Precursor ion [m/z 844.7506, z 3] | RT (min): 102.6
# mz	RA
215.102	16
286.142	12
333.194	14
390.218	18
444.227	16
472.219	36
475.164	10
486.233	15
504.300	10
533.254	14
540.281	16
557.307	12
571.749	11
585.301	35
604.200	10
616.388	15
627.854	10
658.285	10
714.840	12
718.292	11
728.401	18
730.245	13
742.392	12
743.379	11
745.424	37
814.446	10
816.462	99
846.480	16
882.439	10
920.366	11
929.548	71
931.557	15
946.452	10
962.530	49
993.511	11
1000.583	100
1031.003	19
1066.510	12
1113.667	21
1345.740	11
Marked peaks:
| m/z | ion |
|---|---|
| 1000.583 | y9 |
| 816.462 | y7 |
| 929.548 | y8 |
| 745.424 | y6 |
| 472.219 | b4 |
| 585.301 | b5 |
| 1113.667 | y10 |
| 1031.003 | y18++ |
| 728.401 | y6-NH3 |
| 390.218 | y3 |
| 444.227 | a4 |
| 215.102 | b2 |
| 486.233 | internal WLGE |
| 616.388 | y5 |
| 333.194 | y2 |
| 286.142 | b3 |
| 557.307 | a5 |
| 475.164 | internal C(+71.04)DQG |
Match: DVAWLGEC(+71.04)DQGC(+71.04)LALAELLGWK [confident]
PTMs: propionamide on C8 and propionamide on C12
Chemical formula: C113H174N28O34S2
Error: +4.4 ppm
Intensity explained: 66%
Backbone bonds with an ion: 12 of 21
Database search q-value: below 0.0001
Protein: NAD-dependent protein deacetylase sirtuin-2 (SIRT2, Q8IXJ6)
Position in protein: 317-338
Residues whose order the peaks leave open: D1-V2, G6-C12, W21-K22

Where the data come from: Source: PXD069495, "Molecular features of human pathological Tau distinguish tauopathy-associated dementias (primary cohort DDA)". Organism: Homo sapiens. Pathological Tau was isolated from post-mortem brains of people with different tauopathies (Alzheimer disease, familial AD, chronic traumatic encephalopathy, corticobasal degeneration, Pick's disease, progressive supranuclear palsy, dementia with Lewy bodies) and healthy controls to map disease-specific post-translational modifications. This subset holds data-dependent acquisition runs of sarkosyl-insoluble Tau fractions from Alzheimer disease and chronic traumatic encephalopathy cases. Sample details: material: cerebral cortex; clinical group: Alzheimer disease; extract: sarkosyl-insoluble fraction. Digestion: trypsin. Instrument = timsTOF Pro.